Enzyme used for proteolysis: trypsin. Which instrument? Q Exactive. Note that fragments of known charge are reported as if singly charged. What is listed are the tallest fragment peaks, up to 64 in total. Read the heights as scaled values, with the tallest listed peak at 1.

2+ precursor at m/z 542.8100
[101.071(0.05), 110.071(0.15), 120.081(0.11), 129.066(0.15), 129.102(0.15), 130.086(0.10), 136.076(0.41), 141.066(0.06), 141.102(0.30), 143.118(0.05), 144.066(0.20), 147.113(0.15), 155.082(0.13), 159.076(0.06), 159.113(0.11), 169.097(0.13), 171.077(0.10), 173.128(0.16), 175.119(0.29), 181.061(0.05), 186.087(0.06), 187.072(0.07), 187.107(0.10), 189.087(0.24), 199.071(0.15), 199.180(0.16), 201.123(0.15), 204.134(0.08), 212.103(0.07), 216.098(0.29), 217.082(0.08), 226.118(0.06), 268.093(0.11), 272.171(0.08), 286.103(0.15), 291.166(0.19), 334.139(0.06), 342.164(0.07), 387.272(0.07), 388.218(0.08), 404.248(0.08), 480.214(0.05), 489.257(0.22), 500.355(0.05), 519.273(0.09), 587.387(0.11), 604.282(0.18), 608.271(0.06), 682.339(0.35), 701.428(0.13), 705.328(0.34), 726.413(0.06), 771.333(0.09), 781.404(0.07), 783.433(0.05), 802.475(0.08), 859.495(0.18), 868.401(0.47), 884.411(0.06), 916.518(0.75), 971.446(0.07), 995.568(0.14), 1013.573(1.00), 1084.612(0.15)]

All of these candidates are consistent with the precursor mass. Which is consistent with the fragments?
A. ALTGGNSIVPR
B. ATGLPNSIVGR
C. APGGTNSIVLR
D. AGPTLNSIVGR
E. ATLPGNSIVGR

C fits best.

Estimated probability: 0.99
Assigned peaks: 175.12 [y1], 387.27 [y3], 500.36 [y4], 587.39 [y5], 701.43 [y6], 802.48 [y7], 859.50 [y8], 916.52 [y9], 1013.57 [y10], 169.10 [b2], 226.12 [b3], 995.57 [y10-H2O], 480.21 [b6-H2O], 141.10 [a2], 1084.61 [prec], 212.10 [internal PGG], 216.10 [internal GGT]